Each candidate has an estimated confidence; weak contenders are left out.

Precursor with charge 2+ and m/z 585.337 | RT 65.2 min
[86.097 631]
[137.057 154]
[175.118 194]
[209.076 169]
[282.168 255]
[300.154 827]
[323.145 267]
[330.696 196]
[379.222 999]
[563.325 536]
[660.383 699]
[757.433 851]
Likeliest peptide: IADLPPPPPPR - 0.99
Modifications: none
Cleavages seen: 5 of 10
Neutral mass: 1168.659 Da
Peak identities: y1 +R = 175.118, y5 = 563.325, y5^2+ = 282.168, y6 +P = 660.383, y6^2+ = 330.696, y7 +P = 757.433, y7^2+ = 379.222, b3 +IAD = 300.154, immonium L/I = 86.097

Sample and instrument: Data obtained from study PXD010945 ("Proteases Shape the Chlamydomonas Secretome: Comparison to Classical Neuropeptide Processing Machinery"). Species of origin: Chlamydomonas reinhardtii. Sample details: material: soluble secretome of mating gametes; extract: SDS-PAGE gel slice, tryptic digest. Proteins were cut into peptides with trypsin. For these measurements the instrument was Orbitrap Fusion.